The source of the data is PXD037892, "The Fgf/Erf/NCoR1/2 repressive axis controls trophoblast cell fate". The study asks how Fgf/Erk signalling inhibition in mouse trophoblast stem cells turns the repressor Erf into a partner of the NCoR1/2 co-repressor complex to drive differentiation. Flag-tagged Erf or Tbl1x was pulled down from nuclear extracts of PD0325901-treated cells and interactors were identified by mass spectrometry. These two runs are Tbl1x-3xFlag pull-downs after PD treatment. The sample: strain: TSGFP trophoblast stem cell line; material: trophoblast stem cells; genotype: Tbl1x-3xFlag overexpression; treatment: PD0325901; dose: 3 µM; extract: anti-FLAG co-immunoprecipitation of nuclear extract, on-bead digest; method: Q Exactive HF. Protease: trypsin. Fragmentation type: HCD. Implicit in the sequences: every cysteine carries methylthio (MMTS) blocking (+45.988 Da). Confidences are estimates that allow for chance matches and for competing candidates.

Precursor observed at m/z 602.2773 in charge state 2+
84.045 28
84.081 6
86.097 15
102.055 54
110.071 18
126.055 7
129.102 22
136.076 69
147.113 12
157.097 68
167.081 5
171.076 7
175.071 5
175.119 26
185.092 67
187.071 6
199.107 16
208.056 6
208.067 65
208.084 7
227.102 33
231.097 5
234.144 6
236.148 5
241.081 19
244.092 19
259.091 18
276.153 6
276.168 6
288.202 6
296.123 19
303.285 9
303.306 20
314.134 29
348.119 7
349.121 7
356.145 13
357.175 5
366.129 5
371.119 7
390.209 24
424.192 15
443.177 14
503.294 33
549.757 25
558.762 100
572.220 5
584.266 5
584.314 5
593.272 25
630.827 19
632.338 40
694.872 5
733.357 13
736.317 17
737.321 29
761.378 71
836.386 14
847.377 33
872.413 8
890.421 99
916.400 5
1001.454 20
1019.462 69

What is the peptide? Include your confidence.
SPEEEELNTR 99%

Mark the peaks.
84.045  immonium E-H2O
86.097  immonium L/I
102.055  immonium E
157.097  a2+
167.081  b2-H2O+
175.119  y1+
185.092  b2+
199.107  internal PE-CO
227.102  internal PE
231.097  internal EE-CO
241.081  internal EE-H2O
259.091  internal EE
276.168  y2+
296.123  b3-H2O+
314.134  b3+
356.145  internal PEE
357.175  internal ELN
390.209  y3+
443.177  b4+
503.294  y4+
549.757  y9-H2O++
558.762  y9++
572.220  b5+
593.272  parent-H2O++
632.338  y5+
761.378  y6+
872.413  y7-H2O+
890.421  y7+
1001.454  y8-H2O+
1019.462  y8+

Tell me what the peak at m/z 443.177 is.
m/z 443.177 represents b4+, namely the first 4 residues (SPEE), charge 1+.

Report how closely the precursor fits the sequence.
From the calculated m/z, 602.2780, an error of -1.2 ppm follows.

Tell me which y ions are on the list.
y1, y2, y3, y4, y5, y6, y7, y8 and y9.